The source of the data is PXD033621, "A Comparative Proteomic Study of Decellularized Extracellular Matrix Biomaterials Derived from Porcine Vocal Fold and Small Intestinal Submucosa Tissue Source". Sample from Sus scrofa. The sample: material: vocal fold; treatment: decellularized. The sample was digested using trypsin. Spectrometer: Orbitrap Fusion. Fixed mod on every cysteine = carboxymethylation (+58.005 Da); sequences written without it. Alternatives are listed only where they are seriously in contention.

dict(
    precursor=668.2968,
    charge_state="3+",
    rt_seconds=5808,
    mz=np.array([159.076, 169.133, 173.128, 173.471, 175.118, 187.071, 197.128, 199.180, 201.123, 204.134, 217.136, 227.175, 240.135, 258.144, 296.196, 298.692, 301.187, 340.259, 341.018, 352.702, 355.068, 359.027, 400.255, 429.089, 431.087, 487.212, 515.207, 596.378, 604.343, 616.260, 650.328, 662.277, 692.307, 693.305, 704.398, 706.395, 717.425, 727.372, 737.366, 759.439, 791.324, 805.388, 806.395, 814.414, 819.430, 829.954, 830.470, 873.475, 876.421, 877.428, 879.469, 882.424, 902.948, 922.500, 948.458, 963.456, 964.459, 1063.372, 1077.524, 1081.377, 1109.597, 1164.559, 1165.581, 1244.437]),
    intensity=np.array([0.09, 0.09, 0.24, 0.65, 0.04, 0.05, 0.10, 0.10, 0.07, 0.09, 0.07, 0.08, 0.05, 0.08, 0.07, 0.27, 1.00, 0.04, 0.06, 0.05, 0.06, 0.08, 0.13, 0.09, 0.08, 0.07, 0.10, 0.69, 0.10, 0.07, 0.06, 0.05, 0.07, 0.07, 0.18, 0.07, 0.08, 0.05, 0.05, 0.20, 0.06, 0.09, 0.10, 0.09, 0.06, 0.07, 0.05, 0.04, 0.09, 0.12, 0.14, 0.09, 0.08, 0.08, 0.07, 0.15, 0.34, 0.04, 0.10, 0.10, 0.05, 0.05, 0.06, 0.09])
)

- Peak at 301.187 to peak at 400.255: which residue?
  Between the peaks lies a gap of 99.068, matching valine (V), for which the residue mass is 99.068.

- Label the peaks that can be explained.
  159.076 (a(2)) | 187.071 (b(2)) | 204.134 (y(2)) | 296.196 (PVV internal) | 298.692 (y(6) 2+) | 301.187 (y(3)) | 400.255 (y(4)) | 487.212 (a(6)) | 515.207 (b(6)) | 596.378 (y(6)) | 662.277 (b(7)) | 759.439 (y(7)) | 791.324 (b(8)) | 922.500 (y(8)) | 1063.372 (b(10)-H2O) | 1081.377 (b(10)) | 1244.437 (b(11))

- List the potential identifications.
  DAGDGVFECEYYPVVPGK
Match confidence: 0.99
Another precursor seems to contribute: GLSLSALQDLCR, charge 2, m/z 667.34; its peaks: 175.118 (y(1)) | 258.144 (b(3)) | 692.307 (y(5)) | 805.388 (y(6)) | 876.421 (y(7)) | 963.456 (y(8))